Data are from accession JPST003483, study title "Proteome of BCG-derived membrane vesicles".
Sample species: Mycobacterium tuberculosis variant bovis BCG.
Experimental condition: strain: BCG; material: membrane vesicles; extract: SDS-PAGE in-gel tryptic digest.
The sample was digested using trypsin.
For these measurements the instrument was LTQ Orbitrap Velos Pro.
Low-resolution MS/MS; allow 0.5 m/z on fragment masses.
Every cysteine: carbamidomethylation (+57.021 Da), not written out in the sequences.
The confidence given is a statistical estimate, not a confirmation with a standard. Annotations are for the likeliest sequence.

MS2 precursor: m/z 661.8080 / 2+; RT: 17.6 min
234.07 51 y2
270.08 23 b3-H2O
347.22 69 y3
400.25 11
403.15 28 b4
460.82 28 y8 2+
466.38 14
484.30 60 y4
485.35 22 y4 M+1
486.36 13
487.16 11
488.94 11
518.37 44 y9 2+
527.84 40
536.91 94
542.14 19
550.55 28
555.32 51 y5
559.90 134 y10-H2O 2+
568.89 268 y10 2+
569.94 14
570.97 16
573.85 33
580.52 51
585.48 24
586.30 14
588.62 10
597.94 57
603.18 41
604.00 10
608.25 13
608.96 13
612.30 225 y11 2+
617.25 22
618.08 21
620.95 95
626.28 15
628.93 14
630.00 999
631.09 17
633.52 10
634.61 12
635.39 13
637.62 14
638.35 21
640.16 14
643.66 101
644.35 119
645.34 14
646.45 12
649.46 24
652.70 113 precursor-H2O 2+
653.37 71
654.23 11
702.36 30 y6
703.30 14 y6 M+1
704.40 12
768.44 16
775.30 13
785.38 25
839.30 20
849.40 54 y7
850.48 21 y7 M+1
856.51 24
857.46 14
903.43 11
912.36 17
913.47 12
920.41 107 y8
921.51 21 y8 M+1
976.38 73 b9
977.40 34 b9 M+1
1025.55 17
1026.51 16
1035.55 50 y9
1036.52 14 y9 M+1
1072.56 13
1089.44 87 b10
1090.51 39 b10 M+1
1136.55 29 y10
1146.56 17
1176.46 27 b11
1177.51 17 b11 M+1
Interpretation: VSTDAM[+15.9949]M[+15.9949]AHLSK
Est. probability: 0.99
Formula: C53H91N15O20S2
Calculated mass: 1321.6006 Da
Error: +0.6 ppm
Cleavages seen: 11 of 11
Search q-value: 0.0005
Species: Mycobacterium tuberculosis
Precursor neutral mass: 1321.601 Da
Residues the ladder does not order: none